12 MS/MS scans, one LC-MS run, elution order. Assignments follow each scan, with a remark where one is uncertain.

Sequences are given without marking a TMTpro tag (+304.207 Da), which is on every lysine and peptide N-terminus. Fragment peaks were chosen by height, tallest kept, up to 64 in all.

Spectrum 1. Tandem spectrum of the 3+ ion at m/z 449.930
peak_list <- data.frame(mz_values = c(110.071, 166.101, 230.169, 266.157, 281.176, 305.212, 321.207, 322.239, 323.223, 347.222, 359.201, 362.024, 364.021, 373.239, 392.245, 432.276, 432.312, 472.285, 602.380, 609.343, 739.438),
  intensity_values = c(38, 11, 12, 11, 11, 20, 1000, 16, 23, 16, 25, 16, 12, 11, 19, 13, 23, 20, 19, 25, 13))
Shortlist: {"SPIHHIPSR": "highly likely, 90%"}
Share of listed intensity explained: 13%
Residues whose order the peaks leave open: P2-I3, P7-R9
Annotated peaks:
110.071 Imm-H
305.212 cleaved tag
359.201 y3
392.245 b1
472.285 y4
602.380 b3
609.343 y5
739.438 b4

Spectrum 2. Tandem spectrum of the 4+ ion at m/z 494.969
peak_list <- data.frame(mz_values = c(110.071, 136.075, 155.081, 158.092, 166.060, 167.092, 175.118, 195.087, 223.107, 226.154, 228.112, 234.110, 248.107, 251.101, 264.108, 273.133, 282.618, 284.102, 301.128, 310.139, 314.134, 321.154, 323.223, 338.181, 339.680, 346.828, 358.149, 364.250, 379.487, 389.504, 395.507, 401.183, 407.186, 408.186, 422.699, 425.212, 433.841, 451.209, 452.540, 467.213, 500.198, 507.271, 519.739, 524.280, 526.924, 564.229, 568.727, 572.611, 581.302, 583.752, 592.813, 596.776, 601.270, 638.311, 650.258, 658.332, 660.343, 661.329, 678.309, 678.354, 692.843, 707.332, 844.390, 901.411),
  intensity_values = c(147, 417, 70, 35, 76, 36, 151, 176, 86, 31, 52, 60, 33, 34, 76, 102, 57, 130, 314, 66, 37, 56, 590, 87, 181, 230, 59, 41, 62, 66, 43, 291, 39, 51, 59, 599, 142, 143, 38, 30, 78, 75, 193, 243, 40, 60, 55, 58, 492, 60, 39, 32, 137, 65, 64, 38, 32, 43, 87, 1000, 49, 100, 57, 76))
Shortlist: {"YHGHS[Phospho]MSDPGVSYR": "about even, 55%", "YHGHSMS[Phospho]DPGVSYR": "about even, 40%"}
The fragments leave the site open.
Annotated peaks under the best match:
110.071 Imm-H
136.075 Imm-Y
155.081 internal PG
158.092 y1-NH3
167.092 internal HG-CO
175.118 y1
195.087 internal HG
223.107 internal SY-CO
251.101 internal SY
321.154 y2-NH3
338.181 y2
339.680 y6^2+
408.186 y3-NH3
425.212 y3
433.841 b8^3+
524.280 y4
581.302 y5
601.270 b8-H3PO4^2+
650.258 b8^2+
660.343 y6-H2O
661.329 y6-NH3
678.309 b10-H3PO4^2+
678.354 y6

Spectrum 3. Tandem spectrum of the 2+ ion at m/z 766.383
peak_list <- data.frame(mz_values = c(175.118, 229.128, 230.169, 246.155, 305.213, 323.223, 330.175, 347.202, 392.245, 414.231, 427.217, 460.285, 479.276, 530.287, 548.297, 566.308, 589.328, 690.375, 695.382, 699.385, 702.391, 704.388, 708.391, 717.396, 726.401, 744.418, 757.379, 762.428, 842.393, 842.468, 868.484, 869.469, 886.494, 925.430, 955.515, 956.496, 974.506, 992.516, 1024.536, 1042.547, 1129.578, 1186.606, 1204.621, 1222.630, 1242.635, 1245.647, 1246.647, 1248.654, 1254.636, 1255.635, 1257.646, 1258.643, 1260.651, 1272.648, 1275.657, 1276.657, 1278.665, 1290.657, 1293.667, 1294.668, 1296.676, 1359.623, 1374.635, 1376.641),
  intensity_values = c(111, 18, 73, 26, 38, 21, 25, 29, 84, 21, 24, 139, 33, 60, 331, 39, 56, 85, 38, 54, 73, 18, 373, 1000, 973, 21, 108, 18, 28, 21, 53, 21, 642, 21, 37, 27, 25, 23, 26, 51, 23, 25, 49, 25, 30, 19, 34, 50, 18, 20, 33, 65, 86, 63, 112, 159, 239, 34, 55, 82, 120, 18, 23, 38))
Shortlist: no reliable match

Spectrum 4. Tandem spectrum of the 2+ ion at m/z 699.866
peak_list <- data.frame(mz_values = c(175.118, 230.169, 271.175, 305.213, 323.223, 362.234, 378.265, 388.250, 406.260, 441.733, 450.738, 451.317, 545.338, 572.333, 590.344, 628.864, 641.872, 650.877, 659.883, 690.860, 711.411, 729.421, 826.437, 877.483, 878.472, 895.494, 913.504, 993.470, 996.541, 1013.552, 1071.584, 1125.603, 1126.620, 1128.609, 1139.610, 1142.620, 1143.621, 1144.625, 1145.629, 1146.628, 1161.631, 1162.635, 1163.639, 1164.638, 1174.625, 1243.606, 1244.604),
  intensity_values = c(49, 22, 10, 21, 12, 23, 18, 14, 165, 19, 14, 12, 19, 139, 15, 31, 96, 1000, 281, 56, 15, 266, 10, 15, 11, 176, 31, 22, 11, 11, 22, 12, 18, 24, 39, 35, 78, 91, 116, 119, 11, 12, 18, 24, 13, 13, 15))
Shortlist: {"TPS[Phospho]PSGSLLR": "highly likely, 90%", "TPSPS[Phospho]GSLLR": "less likely, 5%"}
The fragments leave the site open.
Share of listed intensity explained: 61%
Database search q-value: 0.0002
Residues whose order the peaks leave open: P2-S3, P4-S5, G6-L9
Annotated peaks under the best match:
175.118 y1
271.175 y2-NH3
305.213 cleaved tag
378.265 a1
406.260 b1
545.338 y5
572.333 b3-H3PO4
650.877 precursor-H3PO4^2+
690.860 precursor-H2O^2+
711.411 y7-H2O
729.421 y7
895.494 y9-H3PO4
993.470 y9
1013.552 b8-H3PO4

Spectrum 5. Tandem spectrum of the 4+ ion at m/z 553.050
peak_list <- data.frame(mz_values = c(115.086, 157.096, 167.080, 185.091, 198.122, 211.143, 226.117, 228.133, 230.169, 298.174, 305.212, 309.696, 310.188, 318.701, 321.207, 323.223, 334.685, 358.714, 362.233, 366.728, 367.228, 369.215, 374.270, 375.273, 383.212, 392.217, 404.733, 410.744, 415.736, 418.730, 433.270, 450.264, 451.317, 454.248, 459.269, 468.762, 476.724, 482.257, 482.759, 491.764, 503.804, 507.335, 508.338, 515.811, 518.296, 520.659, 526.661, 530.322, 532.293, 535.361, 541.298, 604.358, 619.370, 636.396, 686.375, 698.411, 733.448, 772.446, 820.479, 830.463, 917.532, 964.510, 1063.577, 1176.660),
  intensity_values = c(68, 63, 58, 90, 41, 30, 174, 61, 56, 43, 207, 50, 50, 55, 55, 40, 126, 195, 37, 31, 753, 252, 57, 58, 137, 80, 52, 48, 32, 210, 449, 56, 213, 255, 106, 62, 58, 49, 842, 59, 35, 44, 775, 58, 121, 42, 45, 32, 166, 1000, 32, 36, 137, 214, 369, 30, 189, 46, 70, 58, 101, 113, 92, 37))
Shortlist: {"GAPSS[Phospho]PAAGVLPSPQGK": "more likely than not, 65%", "GAPS[Phospho]SPAAGVLPSPQGK": "less likely, 35%"}
The fragments leave the site open.
Annotated peaks under the best match:
157.096 internal GV
167.080 internal PS-H2O
185.091 internal PS
198.122 internal PQ-CO
211.143 internal LP
226.117 internal PQ
228.133 internal AGV
298.174 internal LPS
305.212 cleaved tag
310.188 y3-NH3^2+
318.701 y3^2+
358.714 y4-NH3^2+
362.233 b1
367.228 y4^2+
410.744 y5^2+
433.270 b2
450.264 y6-H2O^2+
451.317 y1
459.269 y6^2+
508.338 y2
515.811 y7^2+
530.322 b3
619.370 y3-NH3
636.396 y3
686.375 b5-H3PO4
733.448 y4
820.479 y5
917.532 y6

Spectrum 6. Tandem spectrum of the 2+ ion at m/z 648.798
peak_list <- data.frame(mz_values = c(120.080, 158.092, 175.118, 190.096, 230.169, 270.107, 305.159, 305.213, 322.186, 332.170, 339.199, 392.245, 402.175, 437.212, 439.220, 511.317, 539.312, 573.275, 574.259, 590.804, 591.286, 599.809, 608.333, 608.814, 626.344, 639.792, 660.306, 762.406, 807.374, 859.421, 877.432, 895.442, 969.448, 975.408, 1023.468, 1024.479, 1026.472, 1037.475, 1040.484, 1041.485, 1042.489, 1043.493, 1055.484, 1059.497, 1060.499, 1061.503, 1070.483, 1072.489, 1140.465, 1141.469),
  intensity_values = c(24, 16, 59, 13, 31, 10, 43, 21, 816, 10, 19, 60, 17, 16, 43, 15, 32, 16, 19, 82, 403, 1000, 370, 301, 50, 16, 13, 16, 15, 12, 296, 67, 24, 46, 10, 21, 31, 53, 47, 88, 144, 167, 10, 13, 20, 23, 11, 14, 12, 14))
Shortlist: {"SFS[Phospho]PGDFR": "almost certain, 99%"}
Share of listed intensity explained: 71%
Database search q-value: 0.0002
Residues whose order the peaks leave open: P4-G5
Annotated peaks:
120.080 Imm-F
158.092 y1-NH3
175.118 y1
270.107 internal PGD
305.159 y2-NH3
305.213 cleaved tag
322.186 y2
392.245 b1
437.212 y3
511.317 a2
539.312 b2
573.275 y5-H2O
574.259 y5-NH3
591.286 y5
599.809 precursor-H3PO4^2+
608.333 b3-H3PO4
639.792 precursor-H2O^2+
660.306 y6-H3PO4
762.406 b5-H3PO4
807.374 y7-H3PO4
877.432 b6-H3PO4
975.408 b6

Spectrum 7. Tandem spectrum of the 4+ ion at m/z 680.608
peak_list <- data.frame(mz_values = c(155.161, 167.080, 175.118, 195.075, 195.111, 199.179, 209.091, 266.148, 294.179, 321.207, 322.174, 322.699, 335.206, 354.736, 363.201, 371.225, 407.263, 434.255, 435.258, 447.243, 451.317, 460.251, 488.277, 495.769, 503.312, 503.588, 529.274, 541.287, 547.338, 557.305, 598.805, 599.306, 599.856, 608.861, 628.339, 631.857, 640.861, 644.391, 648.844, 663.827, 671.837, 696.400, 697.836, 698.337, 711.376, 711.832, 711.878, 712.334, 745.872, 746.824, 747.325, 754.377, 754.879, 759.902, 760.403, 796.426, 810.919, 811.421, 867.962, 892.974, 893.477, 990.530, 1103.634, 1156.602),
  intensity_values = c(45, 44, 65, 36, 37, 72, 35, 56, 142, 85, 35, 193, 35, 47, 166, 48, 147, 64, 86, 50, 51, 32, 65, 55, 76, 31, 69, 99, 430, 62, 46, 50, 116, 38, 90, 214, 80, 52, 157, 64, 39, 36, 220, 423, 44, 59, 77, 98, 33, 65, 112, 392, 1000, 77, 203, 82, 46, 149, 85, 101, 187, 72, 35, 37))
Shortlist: {"ELPPPPPAPPPAPS[Phospho]PPPAPATPSR": "highly likely, 90%"}
Share of listed intensity explained: 26%
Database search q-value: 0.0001
Residues whose order the peaks leave open: P4-A8, P11-S14, P17-A18, T21-S23
Annotated peaks:
175.118 y1
266.148 y5^2+
363.201 internal PPPA
434.255 b1
447.243 y9^2+
460.251 y4
495.769 y10^2+
547.338 b2
557.305 internal PPPPPA
628.339 y6
644.391 b3
711.376 y15-H3PO4^2+
711.832 y14^2+
712.334 y14^2+ isotope
759.902 y16-H3PO4^2+
796.426 y8
893.477 y9
990.530 y10
1103.634 b8
1156.602 y12-H3PO4

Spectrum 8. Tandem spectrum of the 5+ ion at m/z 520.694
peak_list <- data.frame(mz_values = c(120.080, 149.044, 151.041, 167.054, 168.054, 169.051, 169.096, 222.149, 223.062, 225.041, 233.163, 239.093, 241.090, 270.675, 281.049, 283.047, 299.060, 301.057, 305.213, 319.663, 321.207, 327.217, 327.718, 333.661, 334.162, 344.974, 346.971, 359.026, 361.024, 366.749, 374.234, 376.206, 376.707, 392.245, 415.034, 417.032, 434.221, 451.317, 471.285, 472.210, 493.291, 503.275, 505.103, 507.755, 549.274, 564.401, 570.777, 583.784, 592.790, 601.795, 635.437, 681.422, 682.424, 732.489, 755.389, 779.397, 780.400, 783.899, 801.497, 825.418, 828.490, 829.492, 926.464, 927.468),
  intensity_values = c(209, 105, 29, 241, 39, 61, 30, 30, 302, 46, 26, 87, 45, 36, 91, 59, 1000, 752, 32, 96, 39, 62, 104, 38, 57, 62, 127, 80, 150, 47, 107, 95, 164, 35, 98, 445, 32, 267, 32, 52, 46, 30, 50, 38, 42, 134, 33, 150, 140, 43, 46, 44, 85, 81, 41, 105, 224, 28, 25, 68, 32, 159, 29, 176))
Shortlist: {"RSPAAFTS[Phospho]PPIGTVTPALK": "about even, 40%", "RS[Phospho]PAAFTSPPIGTVTPALK": "less likely, 30%", "RSPAAFT[Phospho]SPPIGTVTPALK": "less likely, 5%"}
The fragments leave the site open.
Annotated peaks under the best match:
120.080 Imm-F
305.213 cleaved tag
366.749 y4^2+
451.317 y1
564.401 y2
592.790 b8-H2O^2+
601.795 b8^2+
635.437 y3
732.489 y4
755.389 b11^2+
783.899 b12^2+
825.418 b13-H2O^2+

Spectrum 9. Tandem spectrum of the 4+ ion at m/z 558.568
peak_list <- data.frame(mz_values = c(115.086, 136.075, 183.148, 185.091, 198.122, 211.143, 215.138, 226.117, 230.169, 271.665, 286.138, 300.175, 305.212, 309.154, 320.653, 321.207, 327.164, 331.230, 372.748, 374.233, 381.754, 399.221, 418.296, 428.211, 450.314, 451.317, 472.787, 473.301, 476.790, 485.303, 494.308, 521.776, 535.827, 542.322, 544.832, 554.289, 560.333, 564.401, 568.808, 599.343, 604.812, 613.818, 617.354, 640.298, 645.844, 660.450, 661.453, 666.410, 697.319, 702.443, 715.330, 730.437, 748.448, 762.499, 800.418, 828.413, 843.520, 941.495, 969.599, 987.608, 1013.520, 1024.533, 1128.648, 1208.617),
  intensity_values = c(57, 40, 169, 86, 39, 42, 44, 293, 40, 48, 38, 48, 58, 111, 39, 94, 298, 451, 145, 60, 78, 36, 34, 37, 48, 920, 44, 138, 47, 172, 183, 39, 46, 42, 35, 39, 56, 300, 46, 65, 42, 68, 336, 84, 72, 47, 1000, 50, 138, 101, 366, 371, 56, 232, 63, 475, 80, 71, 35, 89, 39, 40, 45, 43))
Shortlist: {"S[Phospho]VSGLLTTTPQTPIK": "almost certain, 98%"}
Share of listed intensity explained: 82%
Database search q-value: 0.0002
Residues whose order the peaks leave open: S1-G4, P10-Q11
Annotated peaks:
183.148 internal PI-CO
198.122 internal PQ-CO
211.143 internal PI
215.138 internal LT
226.117 internal PQ
305.212 cleaved tag
309.154 internal TPQ-H2O
327.164 internal TPQ
331.230 y3^2+
372.748 y4-H2O^2+
381.754 y4^2+
428.211 internal TTPQ
451.317 y1
473.301 b2-H3PO4
485.303 y6-H2O^2+
494.308 y6^2+
535.827 y7-H2O^2+
544.832 y7^2+
560.333 b3-H3PO4
564.401 y2
617.354 b4-H3PO4
640.298 b3-H2O
661.453 y3
697.319 b4-H2O
715.330 b4
730.437 b5-H3PO4
762.499 y4
800.418 a5
828.413 b5
843.520 b6-H3PO4
941.495 b6
969.599 y6-H2O
987.608 y6
1024.533 b7-H2O

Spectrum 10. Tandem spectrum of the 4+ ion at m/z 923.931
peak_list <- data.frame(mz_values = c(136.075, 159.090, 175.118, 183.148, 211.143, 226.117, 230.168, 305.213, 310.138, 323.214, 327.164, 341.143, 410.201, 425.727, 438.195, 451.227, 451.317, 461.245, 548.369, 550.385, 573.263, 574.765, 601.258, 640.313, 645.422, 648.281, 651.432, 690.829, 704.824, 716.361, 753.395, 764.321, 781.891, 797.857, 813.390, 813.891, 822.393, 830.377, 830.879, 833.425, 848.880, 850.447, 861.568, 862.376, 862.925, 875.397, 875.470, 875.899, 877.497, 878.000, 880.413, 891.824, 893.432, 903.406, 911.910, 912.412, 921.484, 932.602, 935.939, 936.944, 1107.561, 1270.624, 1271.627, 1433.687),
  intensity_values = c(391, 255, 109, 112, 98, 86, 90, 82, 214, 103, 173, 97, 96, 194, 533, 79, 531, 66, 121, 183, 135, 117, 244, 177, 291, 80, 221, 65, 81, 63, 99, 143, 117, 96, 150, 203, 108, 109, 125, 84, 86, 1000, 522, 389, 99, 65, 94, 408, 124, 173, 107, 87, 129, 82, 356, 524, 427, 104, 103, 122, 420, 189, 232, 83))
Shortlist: {"LRSY[Phospho]EDM[Oxidation]IGEEVPPDQYYWAPLAQHER": "about even, 55%", "LRS[Phospho]YEDM[Oxidation]IGEEVPPDQYYWAPLAQHER": "about even, 40%"}
The fragments leave the site open.
Annotated peaks under the best match:
136.075 Imm-Y
159.090 Imm-W
175.118 y1
183.148 internal PL-CO
211.143 internal PL
305.213 cleaved tag
310.138 internal PPD
341.143 internal PDQ
425.727 y7^2+
438.195 internal PPDQ
461.245 y8^2+
574.765 b6^2+
601.258 internal PPDQY
640.313 y5
648.281 b7^2+
704.824 b8^2+
753.395 y6
764.321 internal PPDQYY
797.857 b10^2+
830.377 y13-NH3^2+
830.879 y13-NH3^2+ isotope
833.425 y7-NH3
850.447 y7
862.376 b11^2+
911.910 b12^2+
912.412 b12^2+ isotope
921.484 y8
935.939 y15^2+
1107.561 y9
1270.624 y10
1271.627 y10 isotope
1433.687 y11

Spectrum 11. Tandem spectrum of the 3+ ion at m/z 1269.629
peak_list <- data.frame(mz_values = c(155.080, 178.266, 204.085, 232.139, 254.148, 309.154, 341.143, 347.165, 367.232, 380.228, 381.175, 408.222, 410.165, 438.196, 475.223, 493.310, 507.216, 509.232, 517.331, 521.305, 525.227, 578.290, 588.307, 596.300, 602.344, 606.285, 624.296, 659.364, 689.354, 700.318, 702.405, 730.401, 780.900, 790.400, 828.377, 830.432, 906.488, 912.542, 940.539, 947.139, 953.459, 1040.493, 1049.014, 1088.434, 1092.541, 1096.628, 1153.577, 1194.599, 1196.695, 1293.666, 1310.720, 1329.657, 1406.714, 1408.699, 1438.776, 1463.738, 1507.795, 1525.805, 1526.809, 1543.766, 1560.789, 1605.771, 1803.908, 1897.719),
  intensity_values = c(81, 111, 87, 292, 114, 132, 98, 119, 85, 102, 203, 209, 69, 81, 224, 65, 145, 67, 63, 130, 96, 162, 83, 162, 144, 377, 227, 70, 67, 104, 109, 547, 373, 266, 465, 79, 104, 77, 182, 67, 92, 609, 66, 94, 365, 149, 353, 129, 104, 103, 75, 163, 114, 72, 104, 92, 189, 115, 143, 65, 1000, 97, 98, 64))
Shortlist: {"S[Phospho]LDGAPIGVVDQSPPGEGSVPGPGVISYTTIQDGR": "highly likely, 95%"}
Share of listed intensity explained: 75%
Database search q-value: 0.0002
Residues whose order the peaks leave open: S1-D3, G4-A5, P6-V9, Q12-S13, P14-E17, G18-S19, P23-V25, G34-R35
Annotated peaks:
155.080 internal PG
232.139 y2
254.148 internal VPG
309.154 internal PGPG
341.143 internal DGAP
347.165 y3
367.232 internal PIGV
381.175 internal PPGE
408.222 internal PGPGV
438.196 internal PPGEG
475.223 y4
521.305 internal PGPGVI
525.227 internal PPGEGS
588.307 y5
602.344 b3-H3PO4
659.364 b4-H3PO4
689.354 y6
700.318 b3
730.401 b5-H3PO4
780.900 y15^2+
790.400 y7
828.377 b5
830.432 y16^2+
940.539 b7-H3PO4
953.459 y8
1040.493 y9
1092.541 y22^2+
1096.628 b9-H3PO4
1153.577 y10
1194.599 b9
1293.666 b10
1310.720 b11-H3PO4
1406.714 y13
1408.699 b11
1438.776 b12-H3PO4
1463.738 y14
1525.805 b13-H3PO4
1526.809 b13-H3PO4 isotope
1543.766 y15-NH3
1560.789 y15
1605.771 b13-H2O
1803.908 y18

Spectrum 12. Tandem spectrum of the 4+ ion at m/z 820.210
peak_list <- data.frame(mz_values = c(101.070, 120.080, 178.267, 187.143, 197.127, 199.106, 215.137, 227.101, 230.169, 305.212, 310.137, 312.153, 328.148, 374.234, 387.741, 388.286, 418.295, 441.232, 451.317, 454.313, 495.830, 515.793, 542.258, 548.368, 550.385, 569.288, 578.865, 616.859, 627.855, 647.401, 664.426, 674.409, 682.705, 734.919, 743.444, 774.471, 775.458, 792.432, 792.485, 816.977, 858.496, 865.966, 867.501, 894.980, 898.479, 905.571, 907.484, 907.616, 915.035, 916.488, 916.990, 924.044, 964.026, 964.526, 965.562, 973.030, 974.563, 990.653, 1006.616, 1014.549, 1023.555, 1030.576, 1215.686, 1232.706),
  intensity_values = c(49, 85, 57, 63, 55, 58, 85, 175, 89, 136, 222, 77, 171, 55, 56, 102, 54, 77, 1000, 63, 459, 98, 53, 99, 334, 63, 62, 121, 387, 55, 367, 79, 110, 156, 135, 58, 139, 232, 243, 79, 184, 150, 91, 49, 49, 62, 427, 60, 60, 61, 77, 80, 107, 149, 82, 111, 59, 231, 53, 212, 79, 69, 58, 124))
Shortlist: {"GKLT[Phospho]PSPVDFTITPETLQNVK": "highly likely, 90%", "GKLTPS[Phospho]PVDFTITPETLQNVK": "less likely, 10%"}
The fragments leave the site open.
Share of listed intensity explained: 84%
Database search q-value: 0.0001
Residues whose order the peaks leave open: G1-L3, T4-V8, P14-E15
Annotated peaks under the best match:
101.070 Imm-Q
120.080 Imm-F
187.143 internal TI-CO
197.127 internal PV
199.106 internal TP
215.137 internal TI
227.101 internal PE
305.212 cleaved tag
310.137 internal TPE-H2O
312.153 internal PVD
328.148 internal TPE
441.232 internal ITPE
451.317 y1
454.313 b3^2+
495.830 b4-H3PO4^2+
550.385 y2
569.288 internal PETLQ
616.859 y8^2+
627.855 b6-H2O^2+
647.401 y3-NH3
664.426 y3
734.919 b8^2+
743.444 b9-H3PO4^2+
774.471 y4-H2O
775.458 y4-NH3
792.432 b9^2+
792.485 y4
816.977 b10-H3PO4^2+
865.966 b10^2+
867.501 b11-H3PO4^2+
905.571 y5
907.484 b11-H2O^2+
907.616 b3
916.488 b11^2+
916.990 b11^2+ isotope
924.044 b12-H3PO4^2+
964.026 b12-H2O^2+
964.526 b12-NH3^2+
973.030 b12^2+
974.563 b13-H3PO4^2+
990.653 b4-H3PO4
1006.616 y6
1014.549 b13-H2O^2+
1023.555 b13^2+
1215.686 y8-NH3
1232.706 y8

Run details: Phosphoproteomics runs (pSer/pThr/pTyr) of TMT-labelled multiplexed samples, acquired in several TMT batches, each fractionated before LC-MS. TMT-labelled peptides enriched for phosphopeptides (pS/pT/pY), fractionated, analysed by LC-MS with a 180 min gradient. Sample details: fraction: 7. Peptides were produced with trypsin as the protease. The fragmentation method was HCD.